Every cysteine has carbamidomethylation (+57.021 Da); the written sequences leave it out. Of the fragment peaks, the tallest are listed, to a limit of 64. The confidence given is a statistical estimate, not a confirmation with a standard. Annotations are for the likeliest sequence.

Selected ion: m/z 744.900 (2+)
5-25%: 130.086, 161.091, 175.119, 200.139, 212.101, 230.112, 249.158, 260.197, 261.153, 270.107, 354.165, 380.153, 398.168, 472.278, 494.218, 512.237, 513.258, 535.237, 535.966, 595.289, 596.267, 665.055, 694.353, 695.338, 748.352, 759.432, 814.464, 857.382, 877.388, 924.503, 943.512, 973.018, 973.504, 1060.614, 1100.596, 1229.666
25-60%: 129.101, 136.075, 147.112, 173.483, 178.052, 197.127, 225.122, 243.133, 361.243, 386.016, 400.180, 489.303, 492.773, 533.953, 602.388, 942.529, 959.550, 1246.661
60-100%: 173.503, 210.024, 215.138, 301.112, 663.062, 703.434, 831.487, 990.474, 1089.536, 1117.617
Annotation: 147.11 (y1), 260.20 (y2), 361.24 (y3), 489.30 (y4), 602.39 (y5), 703.43 (y6), 831.49 (y7), 959.55 (y8), 1060.61 (y9), 1117.62 (y10), 1246.66 (y11), 243.13 (b2), 129.10 (y1-18), 130.09 (y1-17), 472.28 (y4-17), 814.46 (y7-17), 942.53 (y8-17), 1100.60 (y10-17), 225.12 (b2-18), 354.17 (b3-18), 512.24 (b5-18), 215.14 (a2), 212.10 (TQ-18 internal), 230.11 (TQ internal)
Shortlist: {"ELEGTQQTLQTIK": "99%"}
Theoretical neutral mass: 1487.7831 Da
Bonds covered: 11 of 12
From protein: Golgin subfamily A member 3 (Golga3, P55937)
Position in protein: 1313-1325
Species: Mus musculus
Measured neutral mass: 1487.785 Da
Order taken from the database: E1-L2
Probable second peptide in the scan: DGQVVLENVSEDGK, 2+, precursor 744.86. Ions: 301.11 (b3), 400.18 (b4), 535.24 (y5), 877.39 (y8), 990.47 (y9), 1089.54 (y10)

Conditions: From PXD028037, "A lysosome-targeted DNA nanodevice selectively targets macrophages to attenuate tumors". Organism of origin: Mus musculus. Peptides were generated by digestion with trypsin. Mass spectrometer: Orbitrap Fusion Lumos. Fragmentation method: HCD.